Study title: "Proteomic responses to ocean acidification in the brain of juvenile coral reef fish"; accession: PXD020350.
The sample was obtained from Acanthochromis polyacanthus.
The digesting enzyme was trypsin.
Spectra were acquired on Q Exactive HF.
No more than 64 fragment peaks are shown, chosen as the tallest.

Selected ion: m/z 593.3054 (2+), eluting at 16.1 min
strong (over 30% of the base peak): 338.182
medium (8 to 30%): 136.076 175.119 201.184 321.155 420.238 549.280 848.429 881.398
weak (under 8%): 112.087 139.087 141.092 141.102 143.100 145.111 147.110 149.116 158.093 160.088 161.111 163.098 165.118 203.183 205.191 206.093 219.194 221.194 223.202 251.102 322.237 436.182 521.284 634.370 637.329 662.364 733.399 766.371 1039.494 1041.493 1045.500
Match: [iTRAQ8plex]-DEIADYR (confident)
Mods: an iTRAQ 8-plex tag on the N-terminus | Elemental formula: C44[13C]7H80N13[15N]O18 | Protein match: Neurofilament medium chain a (A0A3Q1HS12) | Protein's organism: Acanthochromis polyacanthus | Measured neutral mass: 1184.596 Da | Residues the ladder does not order: none
Ion assignments:
112.09 R-NH3 immonium
136.08 Y immonium
158.09 y1-NH3
175.12 y1
321.16 y2-NH3
338.18 y2
420.24 b1
436.18 y3-NH3
521.28 a2
549.28 b2
634.37 a3
637.33 y5
662.36 b3
733.40 b4
766.37 y6
848.43 b5